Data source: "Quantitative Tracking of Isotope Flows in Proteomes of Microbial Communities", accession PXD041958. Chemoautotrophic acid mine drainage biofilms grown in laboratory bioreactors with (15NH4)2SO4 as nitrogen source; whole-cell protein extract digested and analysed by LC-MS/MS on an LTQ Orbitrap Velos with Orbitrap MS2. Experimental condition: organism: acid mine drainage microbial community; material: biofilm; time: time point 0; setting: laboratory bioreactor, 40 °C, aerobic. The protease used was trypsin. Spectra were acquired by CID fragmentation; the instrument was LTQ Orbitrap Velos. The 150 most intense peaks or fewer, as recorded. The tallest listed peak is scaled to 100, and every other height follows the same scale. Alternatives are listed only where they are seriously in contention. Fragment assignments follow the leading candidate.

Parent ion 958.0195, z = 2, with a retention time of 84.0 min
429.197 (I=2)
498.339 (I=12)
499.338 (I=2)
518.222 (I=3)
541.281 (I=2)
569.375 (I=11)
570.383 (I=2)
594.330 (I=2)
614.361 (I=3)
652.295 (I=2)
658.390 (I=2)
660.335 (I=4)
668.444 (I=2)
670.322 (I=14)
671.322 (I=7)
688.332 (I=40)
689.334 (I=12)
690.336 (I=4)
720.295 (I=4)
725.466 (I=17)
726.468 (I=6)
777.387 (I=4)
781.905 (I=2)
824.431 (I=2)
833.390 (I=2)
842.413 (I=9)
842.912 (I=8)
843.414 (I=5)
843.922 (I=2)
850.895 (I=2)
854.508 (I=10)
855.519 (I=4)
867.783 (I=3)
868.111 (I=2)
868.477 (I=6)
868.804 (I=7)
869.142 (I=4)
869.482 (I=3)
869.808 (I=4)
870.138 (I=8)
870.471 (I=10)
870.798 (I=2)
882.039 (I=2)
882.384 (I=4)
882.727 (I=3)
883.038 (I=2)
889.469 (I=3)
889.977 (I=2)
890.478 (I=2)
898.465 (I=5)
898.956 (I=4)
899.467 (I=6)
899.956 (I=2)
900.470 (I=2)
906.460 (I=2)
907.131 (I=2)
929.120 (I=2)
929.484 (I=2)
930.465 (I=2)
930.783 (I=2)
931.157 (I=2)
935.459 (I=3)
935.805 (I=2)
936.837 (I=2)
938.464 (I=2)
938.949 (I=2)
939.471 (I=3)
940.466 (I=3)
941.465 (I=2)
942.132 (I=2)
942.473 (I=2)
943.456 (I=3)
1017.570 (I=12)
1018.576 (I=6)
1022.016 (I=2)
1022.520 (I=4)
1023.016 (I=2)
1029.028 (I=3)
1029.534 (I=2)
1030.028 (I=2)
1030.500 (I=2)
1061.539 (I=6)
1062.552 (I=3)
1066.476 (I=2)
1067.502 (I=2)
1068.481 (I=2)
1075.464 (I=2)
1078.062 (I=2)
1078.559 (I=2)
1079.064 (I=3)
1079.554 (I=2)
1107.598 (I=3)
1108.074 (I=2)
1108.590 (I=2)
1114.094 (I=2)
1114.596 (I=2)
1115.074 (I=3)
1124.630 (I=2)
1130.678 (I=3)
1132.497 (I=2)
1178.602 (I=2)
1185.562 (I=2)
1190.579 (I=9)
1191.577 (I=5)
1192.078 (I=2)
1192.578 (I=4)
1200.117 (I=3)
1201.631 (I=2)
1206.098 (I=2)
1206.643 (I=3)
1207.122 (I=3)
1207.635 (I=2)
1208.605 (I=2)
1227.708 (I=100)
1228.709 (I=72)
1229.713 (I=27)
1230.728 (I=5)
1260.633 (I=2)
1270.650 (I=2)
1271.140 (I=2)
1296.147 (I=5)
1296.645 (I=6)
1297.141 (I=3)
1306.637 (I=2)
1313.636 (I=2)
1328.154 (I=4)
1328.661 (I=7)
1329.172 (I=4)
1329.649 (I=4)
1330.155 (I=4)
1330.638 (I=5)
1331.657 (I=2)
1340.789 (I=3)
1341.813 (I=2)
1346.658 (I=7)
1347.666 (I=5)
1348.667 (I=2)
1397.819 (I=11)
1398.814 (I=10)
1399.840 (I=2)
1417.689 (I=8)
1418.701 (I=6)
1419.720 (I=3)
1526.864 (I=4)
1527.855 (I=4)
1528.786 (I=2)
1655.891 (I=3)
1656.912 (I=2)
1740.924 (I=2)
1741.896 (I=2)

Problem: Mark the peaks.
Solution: y(4) at 498.339, y(5) +A at 569.375, y(6) +V at 668.444, y(7) +G at 725.466, y(8) +E at 854.508, y(9) +Y at 1017.570, y(10) +L at 1130.678, y(11) +P at 1227.708, y(11)^2 at 614.361, y(12) +L at 1340.789, y(13) +G at 1397.819, y(14) +E at 1526.864, y(15) +E at 1655.891, b(4) at 518.222, b(6) +GL at 688.332, b(8) +PL at 898.465, b(9) +Y at 1061.539, b(10) +E at 1190.579, b(12) +GV at 1346.658, b(13) +A at 1417.689, b(16) +PLI at 1740.924, b(6)-H2O at 670.322, b(12)-H2O at 1328.661, a(6) at 660.335, a(8) at 870.471, int. EEGL at 429.197, y(4) iso1 at 499.338, y(5) iso1 at 570.383, b(6)-H2O iso1 at 671.322, b(6) iso1 at 689.334, b(6) iso2 at 690.336, y(7) iso1 at 726.468, y(8) iso1 at 855.519, y(9) iso1 at 1018.576, b(10) iso1 at 1191.577, b(10) iso2 at 1192.578, y(11) iso1 at 1228.709, y(11) iso2 at 1229.713, b(12) iso1 at 1347.666, b(12) iso2 at 1348.667, y(13) iso1 at 1398.814, b(13) iso1 at 1418.701, y(14) iso1 at 1527.855

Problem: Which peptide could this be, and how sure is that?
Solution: {"KMEEGLPLYEGVAPLIR": "very high"}

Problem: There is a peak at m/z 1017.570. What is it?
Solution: Peak m/z 1017.570 -> y(9): the last 9 residues (YEGVAPLIR), charge 1+.

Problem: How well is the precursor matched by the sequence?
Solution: The error is -2.1 ppm relative to the theoretical m/z of 958.0215.